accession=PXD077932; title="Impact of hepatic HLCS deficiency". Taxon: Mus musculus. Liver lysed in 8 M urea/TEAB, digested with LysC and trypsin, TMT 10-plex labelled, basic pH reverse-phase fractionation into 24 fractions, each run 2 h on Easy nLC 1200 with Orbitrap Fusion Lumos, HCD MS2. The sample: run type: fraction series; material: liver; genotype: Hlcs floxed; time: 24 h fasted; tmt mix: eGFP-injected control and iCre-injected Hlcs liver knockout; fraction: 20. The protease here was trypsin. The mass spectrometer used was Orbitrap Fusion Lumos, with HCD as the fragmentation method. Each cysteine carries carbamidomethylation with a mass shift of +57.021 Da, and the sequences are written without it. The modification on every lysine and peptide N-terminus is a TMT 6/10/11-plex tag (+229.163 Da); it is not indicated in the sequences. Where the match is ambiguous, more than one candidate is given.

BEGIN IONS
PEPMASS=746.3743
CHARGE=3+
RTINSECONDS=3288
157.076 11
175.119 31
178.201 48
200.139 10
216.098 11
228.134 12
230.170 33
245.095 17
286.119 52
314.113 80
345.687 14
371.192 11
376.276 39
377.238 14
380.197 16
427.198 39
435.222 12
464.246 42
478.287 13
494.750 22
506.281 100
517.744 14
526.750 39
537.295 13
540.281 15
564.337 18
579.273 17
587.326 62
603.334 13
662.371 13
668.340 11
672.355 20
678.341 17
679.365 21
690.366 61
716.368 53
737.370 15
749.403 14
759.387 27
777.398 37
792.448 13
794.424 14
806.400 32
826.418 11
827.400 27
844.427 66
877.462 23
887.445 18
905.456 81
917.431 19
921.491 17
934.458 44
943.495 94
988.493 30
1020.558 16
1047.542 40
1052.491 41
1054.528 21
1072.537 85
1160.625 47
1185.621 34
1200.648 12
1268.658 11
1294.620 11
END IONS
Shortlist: {"FEPSSQM(+15.99)IEVQEGQNLR": "high, 99%"}
PTMs: oxidation on M7
Formula: C92[13C]4H154N25[15N]O33S
Theoretical neutral mass: 2236.0997 Da
Explained intensity: 56%
Bond coverage: 13 of 16
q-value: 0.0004
Neutral mass: 2236.101 Da
Stretches of unproven order: G13-L16
Peak labels:
y_1 175.119
int. VQ-CO 200.139
int. SQ 216.098
int. VQ 228.134
whole tag 230.170
b_1 377.238
a_2 478.287
b_2 506.281
y_5 587.326
b_3 603.334
a_4 662.371
b_4-H2O 672.355
b_4 690.366
y_6 716.368
a_5 749.403
b_5-H2O 759.387
b_5 777.398
y_7-H2O 826.418
y_7-NH3 827.400
y_7 844.427
a_6 877.462
b_6-H2O 887.445
b_6 905.456
y_8 943.495
b_7-CH4SO 988.493
b_7 1052.491
y_9-H2O 1054.528
y_9 1072.537
y_10 1185.621
y_11-CH4SO 1268.658
b_9 1294.620